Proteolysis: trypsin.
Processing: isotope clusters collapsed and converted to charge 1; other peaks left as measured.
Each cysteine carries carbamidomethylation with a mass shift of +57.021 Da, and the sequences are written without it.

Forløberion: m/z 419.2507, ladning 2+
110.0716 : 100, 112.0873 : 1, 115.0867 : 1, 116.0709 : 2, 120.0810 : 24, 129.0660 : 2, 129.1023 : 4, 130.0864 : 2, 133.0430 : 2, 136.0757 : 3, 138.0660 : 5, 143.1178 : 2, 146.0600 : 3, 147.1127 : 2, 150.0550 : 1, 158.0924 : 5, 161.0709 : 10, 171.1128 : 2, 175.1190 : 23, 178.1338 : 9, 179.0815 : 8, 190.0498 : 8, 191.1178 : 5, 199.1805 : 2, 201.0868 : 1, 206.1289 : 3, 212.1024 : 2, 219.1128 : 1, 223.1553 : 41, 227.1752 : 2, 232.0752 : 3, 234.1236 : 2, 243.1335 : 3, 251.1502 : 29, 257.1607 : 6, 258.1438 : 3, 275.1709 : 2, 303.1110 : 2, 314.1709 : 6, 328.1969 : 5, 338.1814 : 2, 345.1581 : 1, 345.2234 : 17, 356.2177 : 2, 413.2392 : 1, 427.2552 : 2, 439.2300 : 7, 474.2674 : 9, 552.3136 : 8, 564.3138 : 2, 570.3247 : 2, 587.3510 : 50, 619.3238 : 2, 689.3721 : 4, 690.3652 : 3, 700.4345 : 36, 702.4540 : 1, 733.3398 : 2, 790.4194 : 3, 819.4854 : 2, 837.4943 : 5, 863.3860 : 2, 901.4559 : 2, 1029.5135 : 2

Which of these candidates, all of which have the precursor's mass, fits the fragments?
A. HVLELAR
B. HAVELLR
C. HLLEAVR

Result: C, HLLEAVR. b and y ion matches: 2 for A, 3 for B and 7 for C.

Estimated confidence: 99%
Interpreted peaks: {"Imm-H": 110.0716, "Imm-R-NH3": 112.0873, "AV-CO internal": 143.1178, "y1-NH3": 158.0924, "AV internal": 171.1128, "y1": 175.1190, "LL-CO internal": 199.1805, "EA internal": 201.0868, "a2": 223.1553, "LL internal": 227.1752, "LE internal": 243.1335, "b2": 251.1502, "y2-NH3": 257.1607, "LEA internal": 314.1709, "y3-NH3": 328.1969, "y3": 345.2234, "LLE internal": 356.2177, "LEAV internal": 413.2392, "LLEA internal": 427.2552, "y4": 474.2674, "b5": 564.3138, "y5-NH3": 570.3247, "y5": 587.3510, "y6": 700.4345, "precursor": 837.4943}